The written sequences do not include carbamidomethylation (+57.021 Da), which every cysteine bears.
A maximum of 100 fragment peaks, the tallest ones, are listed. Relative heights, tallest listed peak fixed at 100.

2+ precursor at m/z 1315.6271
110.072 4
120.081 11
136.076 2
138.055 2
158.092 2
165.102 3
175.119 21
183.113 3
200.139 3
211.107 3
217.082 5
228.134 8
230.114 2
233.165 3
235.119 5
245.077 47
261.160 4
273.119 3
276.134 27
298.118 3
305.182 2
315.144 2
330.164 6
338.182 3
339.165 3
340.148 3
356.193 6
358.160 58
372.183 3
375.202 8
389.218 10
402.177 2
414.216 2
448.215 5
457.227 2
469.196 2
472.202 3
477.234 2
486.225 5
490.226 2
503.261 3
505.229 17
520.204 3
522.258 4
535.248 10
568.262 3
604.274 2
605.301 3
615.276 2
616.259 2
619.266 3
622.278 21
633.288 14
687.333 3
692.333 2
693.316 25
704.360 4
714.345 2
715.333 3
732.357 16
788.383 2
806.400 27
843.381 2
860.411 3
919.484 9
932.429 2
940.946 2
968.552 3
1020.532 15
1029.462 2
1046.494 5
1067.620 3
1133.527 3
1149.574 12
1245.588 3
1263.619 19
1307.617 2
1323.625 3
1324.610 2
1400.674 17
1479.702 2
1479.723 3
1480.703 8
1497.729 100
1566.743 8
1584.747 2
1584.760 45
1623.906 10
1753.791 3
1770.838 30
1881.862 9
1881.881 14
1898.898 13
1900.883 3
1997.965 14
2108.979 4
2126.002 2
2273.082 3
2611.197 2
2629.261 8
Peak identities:
ion	m/z
y14	1497.729
b3	358.160
b2	245.077
y15	1584.760
y16	1770.838
internal FQ	276.134
y8	806.400
y7	693.316
y6	622.278
y1	175.119
y12	1263.619
b4	505.229
y13	1400.674
b6	732.357
y10	1020.532
b5	633.288
y18	1997.965
y17-NH3	1881.881
y17	1898.898
y11	1149.574
imm(F)	120.081
y5	535.248
internal IFQ	389.218
y9	919.484
y15-H2O	1566.743
internal QV	228.134
internal FQV	375.202
y14-NH3	1480.703
internal QVQ	356.193
a3	330.164
y4	448.215
a2	217.082
b8	1046.494
internal PH	235.119
imm(H)	110.072
internal IF	261.160
a6	704.360
b3-H2O	340.148
b7	860.411
internal FQVQ	503.261
y20	2273.082
b9	1133.527
b6-NH3	715.333
internal IF-CO	233.165
y14-H2O	1479.723
internal QV-CO	200.139
y2-NH3	273.119
y13-NH3++	692.333
internal QWS	402.177
b5-NH3	616.259
y8-H2O	788.383
b6-H2O	714.345
internal QW	315.144
a4	477.234
b5-H2O	615.276
b8-NH3	1029.462
y17-H2O++	940.946
y6-H2O	604.274
internal VQW	414.216
b7-NH3	843.381
y1-NH3	158.092
Match: DEIFQVQWSPHNETILASSGTDR
ID confidence: 0.99
Theoretical neutral mass: 2629.2409 Da; Matched intensity: 86%; Cleavages seen: 19 of 22; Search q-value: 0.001

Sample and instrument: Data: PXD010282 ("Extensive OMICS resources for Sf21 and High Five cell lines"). Organisms in this study: Spodoptera frugiperda and Trichoplusia ni. Sample details: strain: Sf21; material: cells; extract: tryptic peptides, high pH reversed-phase prefractionated; method: MaxQuant Andromeda peak list, HCD FTMS. Proteolytic enzyme: trypsin. These are deconvoluted peaks, so an ion of higher charge, the precursor included, can appear at its 1+ m/z.